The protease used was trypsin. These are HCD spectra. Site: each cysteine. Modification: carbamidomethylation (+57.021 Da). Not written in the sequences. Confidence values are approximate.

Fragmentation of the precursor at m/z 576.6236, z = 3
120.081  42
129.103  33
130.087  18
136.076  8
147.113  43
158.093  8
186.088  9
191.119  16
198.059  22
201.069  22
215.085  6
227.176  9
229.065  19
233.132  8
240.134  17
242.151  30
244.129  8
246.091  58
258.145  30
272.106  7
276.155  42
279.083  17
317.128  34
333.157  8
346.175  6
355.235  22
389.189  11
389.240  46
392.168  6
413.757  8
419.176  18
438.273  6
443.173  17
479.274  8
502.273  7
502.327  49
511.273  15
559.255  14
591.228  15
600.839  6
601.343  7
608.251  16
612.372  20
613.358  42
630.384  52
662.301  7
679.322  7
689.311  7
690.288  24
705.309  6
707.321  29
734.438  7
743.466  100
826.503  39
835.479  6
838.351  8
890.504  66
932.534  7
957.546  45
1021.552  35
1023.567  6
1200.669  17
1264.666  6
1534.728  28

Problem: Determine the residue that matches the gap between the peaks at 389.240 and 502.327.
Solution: The spacing of 113.087 matches leucine or isoleucine (L/I), whose residue mass is 113.084.

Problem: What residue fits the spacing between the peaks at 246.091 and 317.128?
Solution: gap=71.037; residue=alanine (A); residue mass=71.037

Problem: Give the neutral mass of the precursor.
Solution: In daltons, 1726.849, from (m/z − 1.00728) × 3.

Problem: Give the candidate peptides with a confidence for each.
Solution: MNAFSGVMM[Oxidation]LQLLEK - high

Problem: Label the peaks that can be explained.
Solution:
ion	m/z
imm F	120.081
y1-H2O	129.103
y1-NH3	130.087
y1	147.113
int NA-CO	158.093
int NA	186.088
int LL	227.176
b2-NH3	229.065
int LQ	242.151
int SGV	244.129
b2	246.091
y2-H2O	258.145
y2	276.155
int MM[Oxidation]	279.083
b3	317.128
int NAF	333.157
int LQL	355.235
int M[Oxidation]LQ	389.189
y3	389.240
int MM[Oxidation]L	392.168
y8-CH4SO(2+)	479.274
y8-H2O(2+)	502.273
y4	502.327
y8(2+)	511.273
b6-NH3	591.228
b6	608.251
y5-H2O	612.372
y5-NH3	613.358
y5	630.384
a7	679.322
b7-H2O	689.311
b7-NH3	690.288
b7	707.321
y6	743.466
y7-CH4SO	826.503
b8	838.351
y7	890.504
y8-CH4SO	957.546
y8	1021.552
y11-CH4SO	1200.669
y11	1264.666

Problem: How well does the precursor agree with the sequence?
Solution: Computed m/z 576.6225, giving +1.9 ppm error.

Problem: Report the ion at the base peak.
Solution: The annotation at m/z 743.466 is y6, which stands for the last 6 residues (LQLLEK), charge 1+.

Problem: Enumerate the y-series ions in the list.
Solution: y1, y2, y3, y4, y5, y6, y7, y8 and y11.

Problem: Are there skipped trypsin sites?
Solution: No missed sites.